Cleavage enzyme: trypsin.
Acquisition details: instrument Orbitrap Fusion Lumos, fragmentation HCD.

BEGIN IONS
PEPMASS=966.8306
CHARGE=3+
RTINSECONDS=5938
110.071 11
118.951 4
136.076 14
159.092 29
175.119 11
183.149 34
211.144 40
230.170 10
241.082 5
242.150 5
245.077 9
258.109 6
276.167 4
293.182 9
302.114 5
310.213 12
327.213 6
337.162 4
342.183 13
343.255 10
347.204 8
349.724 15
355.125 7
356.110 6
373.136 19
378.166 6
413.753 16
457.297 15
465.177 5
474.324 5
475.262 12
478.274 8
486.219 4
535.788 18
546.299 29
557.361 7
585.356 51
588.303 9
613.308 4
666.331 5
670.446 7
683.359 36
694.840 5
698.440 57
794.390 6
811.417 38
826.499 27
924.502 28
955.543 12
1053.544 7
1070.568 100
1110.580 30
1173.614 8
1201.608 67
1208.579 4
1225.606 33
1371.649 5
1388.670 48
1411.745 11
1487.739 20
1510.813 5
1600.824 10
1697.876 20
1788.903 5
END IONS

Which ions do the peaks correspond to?
1070.568 b7; 1201.608 b8; 698.440 b4; 585.356 b3; 1388.670 y11; 211.144 int PL; 811.417 y7; 683.359 y6; 183.149 int PL-CO; 1225.606 y10; 1110.580 y9; 159.092 Imm-W; 546.299 y5; 924.502 y8; 826.499 b5; 1697.876 y14; 1487.739 y12; 373.136 int QED; 457.297 b2; 136.076 Imm-Y; 342.183 y6²⁺; 475.262 y4; 310.213 int PLV; 955.543 b6; 110.071 Imm-H; 175.119 y1; 1411.745 b10; 1600.824 y13; 230.170 tag ion; 343.255 b1; 588.303 int PLVYD; 245.077 int ED; 1173.614 a8; 347.204 y3; 557.361 a3; 670.446 a4; 1053.544 b7-NH3; 355.125 int QED-H2O; 794.390 y7-NH3; 258.109 int QE; 378.166 int VYD; 465.177 int YDW; 242.150 int QL; 302.114 int DW; 1371.649 y11-NH3; 666.331 y6-NH3; 1510.813 b11; 1788.903 b13; 694.840 y11²⁺; 486.219 int LQED; 613.308 y10²⁺; 337.162 int QHA; 1208.579 y10-NH3; 276.167 y2

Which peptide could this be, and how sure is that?
[TMT6plex]-LNQLQEDMPLVYDWLQHAQATR
Match probability: 99%
Could also be: nothing close

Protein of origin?
Carbonic anhydrase (ccaA, P27134), residues 110 to 131 (not unique: other genes encoding it, 1).

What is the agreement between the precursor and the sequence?
Calc. m/z 966.8305, error +0.1 ppm.

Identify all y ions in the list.
y1, y2, y3, y4, y5, y6, y7, y8, y9, y10, y11, y12, y13 and y14.

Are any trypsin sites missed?
Missed sites: 0.